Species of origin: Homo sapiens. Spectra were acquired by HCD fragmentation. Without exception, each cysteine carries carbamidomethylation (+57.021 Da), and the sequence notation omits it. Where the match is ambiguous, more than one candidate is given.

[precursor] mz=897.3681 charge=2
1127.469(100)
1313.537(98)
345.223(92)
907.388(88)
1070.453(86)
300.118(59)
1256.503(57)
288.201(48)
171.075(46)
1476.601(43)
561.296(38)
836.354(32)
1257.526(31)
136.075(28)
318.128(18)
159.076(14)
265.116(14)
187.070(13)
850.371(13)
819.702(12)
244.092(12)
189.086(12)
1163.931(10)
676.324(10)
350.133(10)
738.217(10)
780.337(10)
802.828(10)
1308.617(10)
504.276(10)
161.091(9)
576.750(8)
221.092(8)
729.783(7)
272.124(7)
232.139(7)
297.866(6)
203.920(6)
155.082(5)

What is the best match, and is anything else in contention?
STEYGEGYACDTDLRG (high)

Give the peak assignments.
imm Y 136.075 | int. GE-CO 159.076 | a2+ 161.091 | b2-H2O+ 171.075 | int. GE 187.070 | b2+ 189.086 | int. YG 221.092 | y2+ 232.139 | int. GEG 244.092 | b3-H2O+ 300.118 | b3+ 318.128 | y3+ 345.223 | int. EYG 350.133 | y5+ 561.296 | y6+ 676.324 | y7+ 836.354 | y8+ 907.388 | y9+ 1070.453 | y10+ 1127.469 | y12+ 1313.537 | y13+ 1476.601

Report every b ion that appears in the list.
b2 and b3.

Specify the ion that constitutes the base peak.
m/z 1127.469 is y10+: the last 10 residues (GYACDTDLRG), charge 1+.

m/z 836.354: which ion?
m/z 836.354 is assigned as y7+, that is, the last 7 residues (CDTDLRG), charge 1+.